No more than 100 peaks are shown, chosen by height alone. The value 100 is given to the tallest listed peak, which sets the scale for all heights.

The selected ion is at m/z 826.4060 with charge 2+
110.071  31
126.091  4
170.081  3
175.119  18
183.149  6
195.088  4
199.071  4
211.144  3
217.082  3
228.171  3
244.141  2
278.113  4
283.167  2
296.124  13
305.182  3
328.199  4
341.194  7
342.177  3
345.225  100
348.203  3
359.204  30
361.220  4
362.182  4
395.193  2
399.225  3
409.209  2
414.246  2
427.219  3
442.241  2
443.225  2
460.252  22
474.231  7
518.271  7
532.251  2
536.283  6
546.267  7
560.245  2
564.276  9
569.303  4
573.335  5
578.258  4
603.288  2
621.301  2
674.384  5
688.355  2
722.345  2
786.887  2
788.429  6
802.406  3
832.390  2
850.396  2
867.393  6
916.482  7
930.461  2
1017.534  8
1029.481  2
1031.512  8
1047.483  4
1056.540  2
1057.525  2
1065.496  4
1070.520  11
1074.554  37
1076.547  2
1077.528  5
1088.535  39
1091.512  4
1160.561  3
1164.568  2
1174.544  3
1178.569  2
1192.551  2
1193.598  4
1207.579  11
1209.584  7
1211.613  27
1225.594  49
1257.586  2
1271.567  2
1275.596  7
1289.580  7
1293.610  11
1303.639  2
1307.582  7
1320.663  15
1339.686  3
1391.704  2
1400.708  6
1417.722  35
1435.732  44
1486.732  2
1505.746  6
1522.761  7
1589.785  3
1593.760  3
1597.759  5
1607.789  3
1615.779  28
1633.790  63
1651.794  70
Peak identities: no assignments
Interpretation: no confident match

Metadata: Sample: Homo sapiens. Sample conditions: strain: HEK293T; material: cell lysate pulldown; extract: neutravidin affinity pulldown. Digestion was done with trypsin. The mass spectrometer was Orbitrap Exploris 480. The peak lists were processed by MaxQuant, which moves fragments of known charge to their 1+ m/z.